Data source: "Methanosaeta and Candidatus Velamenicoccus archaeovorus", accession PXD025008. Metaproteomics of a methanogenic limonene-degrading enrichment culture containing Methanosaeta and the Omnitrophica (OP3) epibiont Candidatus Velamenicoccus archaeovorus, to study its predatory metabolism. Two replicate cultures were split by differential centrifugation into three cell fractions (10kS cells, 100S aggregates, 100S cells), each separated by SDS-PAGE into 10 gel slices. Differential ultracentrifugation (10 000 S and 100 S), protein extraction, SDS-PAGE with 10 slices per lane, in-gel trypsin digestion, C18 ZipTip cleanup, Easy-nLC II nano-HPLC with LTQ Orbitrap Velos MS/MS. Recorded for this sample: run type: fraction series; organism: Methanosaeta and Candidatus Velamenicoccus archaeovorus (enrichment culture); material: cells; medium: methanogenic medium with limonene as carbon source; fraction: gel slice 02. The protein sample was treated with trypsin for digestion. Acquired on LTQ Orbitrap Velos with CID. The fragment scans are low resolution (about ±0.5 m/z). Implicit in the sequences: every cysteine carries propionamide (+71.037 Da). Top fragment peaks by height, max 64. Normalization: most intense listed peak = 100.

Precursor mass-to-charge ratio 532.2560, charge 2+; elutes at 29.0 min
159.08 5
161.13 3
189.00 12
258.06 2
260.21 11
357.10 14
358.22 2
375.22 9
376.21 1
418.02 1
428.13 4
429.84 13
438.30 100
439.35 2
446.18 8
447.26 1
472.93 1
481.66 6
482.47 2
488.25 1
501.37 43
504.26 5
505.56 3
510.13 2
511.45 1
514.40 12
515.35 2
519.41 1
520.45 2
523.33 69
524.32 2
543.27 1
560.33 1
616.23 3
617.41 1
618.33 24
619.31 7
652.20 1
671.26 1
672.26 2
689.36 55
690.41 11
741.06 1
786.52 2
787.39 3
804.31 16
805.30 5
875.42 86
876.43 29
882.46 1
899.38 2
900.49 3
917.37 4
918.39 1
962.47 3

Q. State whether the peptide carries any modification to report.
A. No reportable modification.

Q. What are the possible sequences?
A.
1. TSWANEDLK (confident, 99%)

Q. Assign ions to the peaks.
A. 159.08 [W immonium], 161.13 [a2], 189.00 [b2], 260.21 [y2], 357.10 [b3-H2O], 375.22 [y3 or b3], 428.13 [b4-H2O], 438.30 [y7++], 446.18 [b4], 447.26 [b4 isotope], 481.66 [y8++], 504.26 [y4], 523.33 [precursor-H2O++], 618.33 [y5], 619.31 [y5 isotope], 689.36 [y6], 690.41 [y6 isotope], 787.39 [b7-NH3], 804.31 [b7], 805.30 [b7 isotope], 875.42 [y7], 876.43 [y7 isotope], 899.38 [b8-H2O], 900.49 [b8-NH3], 917.37 [b8], 918.39 [b8 isotope], 962.47 [y8]

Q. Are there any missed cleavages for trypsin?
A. No site was missed.

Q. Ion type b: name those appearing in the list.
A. b2, b4, b7 and b8.

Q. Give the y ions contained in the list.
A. y2, y4, y5, y6, y7 and y8.

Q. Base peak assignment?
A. That peak, m/z 438.30, is y7++: the last 7 residues (WANEDLK), charge 2+.